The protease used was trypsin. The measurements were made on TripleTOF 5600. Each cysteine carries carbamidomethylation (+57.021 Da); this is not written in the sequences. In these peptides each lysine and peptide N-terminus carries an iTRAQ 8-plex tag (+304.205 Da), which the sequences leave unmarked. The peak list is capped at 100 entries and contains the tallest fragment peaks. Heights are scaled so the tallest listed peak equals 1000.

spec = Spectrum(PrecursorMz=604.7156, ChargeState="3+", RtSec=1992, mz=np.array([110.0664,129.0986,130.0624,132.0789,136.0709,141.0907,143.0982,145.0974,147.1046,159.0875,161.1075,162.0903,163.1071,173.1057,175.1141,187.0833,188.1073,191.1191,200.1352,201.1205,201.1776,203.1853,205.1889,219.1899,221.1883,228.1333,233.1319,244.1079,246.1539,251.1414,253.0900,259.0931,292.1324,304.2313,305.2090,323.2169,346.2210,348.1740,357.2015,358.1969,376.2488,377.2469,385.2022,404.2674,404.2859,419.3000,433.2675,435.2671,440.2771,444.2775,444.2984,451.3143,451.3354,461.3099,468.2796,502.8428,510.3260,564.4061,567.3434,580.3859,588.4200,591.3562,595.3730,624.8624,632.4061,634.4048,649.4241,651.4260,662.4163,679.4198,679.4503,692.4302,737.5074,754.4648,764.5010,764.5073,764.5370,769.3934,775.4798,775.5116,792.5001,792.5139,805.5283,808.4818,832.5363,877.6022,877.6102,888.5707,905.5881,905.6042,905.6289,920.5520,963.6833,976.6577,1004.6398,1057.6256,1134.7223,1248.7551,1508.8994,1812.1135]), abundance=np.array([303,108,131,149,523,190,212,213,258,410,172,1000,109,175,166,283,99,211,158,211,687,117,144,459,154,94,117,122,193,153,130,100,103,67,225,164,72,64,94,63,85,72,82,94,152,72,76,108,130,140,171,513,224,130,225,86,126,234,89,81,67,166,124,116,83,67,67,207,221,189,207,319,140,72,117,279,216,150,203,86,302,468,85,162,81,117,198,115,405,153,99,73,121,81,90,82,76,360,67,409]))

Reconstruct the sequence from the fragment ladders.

Precursor at m/z 604.7156 and 3+, hence neutral mass 1811.125 Da.

The y series is read from the C-terminus and starts from water plus a proton (19.018):
y1 451.3143: +432.2965 = K(+304.21)
y2 564.4061: +113.0918 = L/I
y4 808.4818: +244.0757 = a mass that would fit D + E, or M(+15.99) + P
Gap from the last y ion to MH+: 1003.65 = residues not identified by this step

Here is the b series, read from the N-terminus and starting from a proton (1.007):
b1 461.3099: +460.3026 = R with the terminal +304.21
b3 679.4198: +218.1099 = a mass that would fit A + F
b4 792.5001: +113.0803 = L/I
b5 905.5881: +113.0880 = L/I
b6 1004.6398: +99.0517 = V

What the steps support is R<218.1099>LLV<244.0757>LK; they leave the rest open. Mass does not tell L from I, so L stands for either.

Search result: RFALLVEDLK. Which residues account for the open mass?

- FA: calculated 218.106, observed 218.1099
- ED: calculated 244.070, observed 244.0757
Calculated mass 1811.113 Da; observed 1811.125 Da.

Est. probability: 99%
Identified fragments: 451.31 = y1, 1812.11 = precursor, 905.59 = b5, 792.50 = b4, 764.51 = a4, 564.41 = y2, 305.21 = cleaved tag, 651.43 = a3, 775.48 = b4-NH3, 679.42 = b3, 444.30 = b5-H2O 2+, 591.36 = b2-NH3, 808.48 = y4, 461.31 = b1, 624.86 = b8 2+, 888.57 = b5-NH3, 1004.64 = b6, 567.34 = b7 2+, 976.66 = a6, 580.39 = a2